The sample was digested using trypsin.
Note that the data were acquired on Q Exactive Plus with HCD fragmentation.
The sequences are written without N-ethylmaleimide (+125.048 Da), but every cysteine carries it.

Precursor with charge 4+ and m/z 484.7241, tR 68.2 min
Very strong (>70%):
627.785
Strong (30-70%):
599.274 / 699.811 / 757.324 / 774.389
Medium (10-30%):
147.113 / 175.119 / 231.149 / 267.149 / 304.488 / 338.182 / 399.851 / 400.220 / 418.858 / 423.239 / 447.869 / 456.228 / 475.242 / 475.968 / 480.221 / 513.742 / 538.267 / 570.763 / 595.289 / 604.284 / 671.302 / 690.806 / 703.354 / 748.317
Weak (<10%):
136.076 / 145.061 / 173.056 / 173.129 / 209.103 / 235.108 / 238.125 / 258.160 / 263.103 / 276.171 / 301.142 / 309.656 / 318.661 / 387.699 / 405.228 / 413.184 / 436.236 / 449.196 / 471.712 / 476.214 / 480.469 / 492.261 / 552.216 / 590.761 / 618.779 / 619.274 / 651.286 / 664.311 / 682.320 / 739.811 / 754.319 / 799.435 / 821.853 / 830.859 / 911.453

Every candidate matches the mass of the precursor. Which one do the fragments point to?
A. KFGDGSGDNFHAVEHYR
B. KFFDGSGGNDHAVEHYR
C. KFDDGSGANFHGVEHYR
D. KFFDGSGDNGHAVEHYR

Answer: B (KFFDGSGGNDHAVEHYR).

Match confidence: 99%
Explained peaks: 175.119 y1+ | 338.182 y2+ | 475.242 y3+ | 238.125 y3++ | 604.284 y4+ | 703.354 y5+ | 774.389 y6+ | 387.699 y6++ | 911.453 y7+ | 456.228 y7++ | 304.488 y7+++ | 513.742 y8++ | 570.763 y9++ | 599.274 y10++ | 399.851 y10+++ | 627.785 y11++ | 418.858 y11+++ | 671.302 y12++ | 447.869 y12+++ | 699.811 y13++ | 757.324 y14++ | 830.859 y15++ | 276.171 b2+ | 423.239 b3+ | 538.267 b4+ | 595.289 b5+ | 682.320 b6+ | 590.761 y10-NH3++ | 618.779 y11-H2O++ | 619.274 y11-NH3++ | 690.806 y13-H2O++ | 748.317 y14-H2O++ | 821.853 y15-H2O++ | 258.160 b2-H2O+ | 405.228 b3-H2O+ | 664.311 b6-H2O+ | 480.221 precursor-H2O++++ | 480.469 precursor-NH3++++ | 145.061 int. GS | 173.056 int. DG | 209.103 int. HA | 235.108 int. FD-CO | 263.103 int. FD | 136.076 imm. Y